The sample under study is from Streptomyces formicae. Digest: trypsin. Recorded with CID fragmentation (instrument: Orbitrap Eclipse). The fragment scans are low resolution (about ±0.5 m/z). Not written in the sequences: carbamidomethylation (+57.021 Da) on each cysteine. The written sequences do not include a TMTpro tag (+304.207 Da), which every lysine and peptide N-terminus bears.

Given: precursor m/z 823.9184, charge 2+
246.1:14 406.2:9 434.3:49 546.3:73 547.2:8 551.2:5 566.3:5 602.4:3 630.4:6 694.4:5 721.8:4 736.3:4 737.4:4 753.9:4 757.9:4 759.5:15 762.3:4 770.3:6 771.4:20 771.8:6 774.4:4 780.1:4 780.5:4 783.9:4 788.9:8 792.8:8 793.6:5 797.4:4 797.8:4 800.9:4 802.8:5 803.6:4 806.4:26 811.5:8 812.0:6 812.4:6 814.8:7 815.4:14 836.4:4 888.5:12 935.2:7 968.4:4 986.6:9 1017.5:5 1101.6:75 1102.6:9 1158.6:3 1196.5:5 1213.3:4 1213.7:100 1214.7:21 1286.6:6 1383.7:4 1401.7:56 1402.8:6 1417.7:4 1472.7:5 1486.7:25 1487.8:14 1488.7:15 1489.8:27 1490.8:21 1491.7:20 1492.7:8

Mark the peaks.
246.1 (y2); 406.2 (a1); 434.3 (b1); 546.3 (y5); 547.2 (y5 isotope); 602.4 (a3); 630.4 (b3); 759.5 (b4); 774.4 (y7); 888.5 (y8); 986.6 (b6); 1017.5 (y9); 1101.6 (b7); 1102.6 (b7 isotope); 1158.6 (b8); 1196.5 (y11-NH3); 1213.7 (y11); 1214.7 (y11 isotope); 1286.6 (b9); 1383.7 (b10-H2O); 1401.7 (b10); 1402.8 (b10 isotope); 1472.7 (b11)

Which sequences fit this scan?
{"EPVENLDGQDAR": "very high, 99%"}

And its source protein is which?
Putative transmembrane transport protein (KY5_7771c, A0A291QM60), residues 414 to 425.

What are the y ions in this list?
y2, y5, y7, y8, y9 and y11.